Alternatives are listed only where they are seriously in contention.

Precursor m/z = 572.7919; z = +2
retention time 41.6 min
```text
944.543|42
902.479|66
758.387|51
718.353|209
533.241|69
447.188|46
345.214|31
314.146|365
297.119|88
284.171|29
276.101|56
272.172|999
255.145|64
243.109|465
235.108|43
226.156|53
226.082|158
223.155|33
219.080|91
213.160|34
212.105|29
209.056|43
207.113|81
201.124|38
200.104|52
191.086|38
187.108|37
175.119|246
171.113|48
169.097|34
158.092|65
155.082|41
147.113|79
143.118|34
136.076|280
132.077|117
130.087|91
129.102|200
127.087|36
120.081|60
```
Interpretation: NQAIPAYDPR - confident, 99%
Elemental formula: C50H77N15O16; Intensity explained: 73%; Bonds covered: 6 of 9; Measured neutral mass: 1143.569 Da; Order taken from the database: N1-Q2, P5-Y7
What each peak is: 136.076 = Y immonium, 158.092 = y1-17, 169.097 = int. PA, 175.119 = y1, 200.104 = int. QA, 207.113 = int. AY-28, 226.082 = b2-17, 235.108 = int. AY, 243.109 = b2, 255.145 = y2-17, 272.172 = y2, 297.119 = b3-17, 314.146 = b3, 447.188 = int. PAYD, 533.241 = y4-17, 718.353 = y6, 758.387 = b7, 902.479 = y8

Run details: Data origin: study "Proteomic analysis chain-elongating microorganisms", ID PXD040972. Conditions of this sample: organism: Clostridium kluyveri-dominated enrichment culture; material: cell pellet; medium: mineral medium. Enzymatic digestion was performed using trypsin. Instrument used: Q Exactive. Fragmentation used: HCD.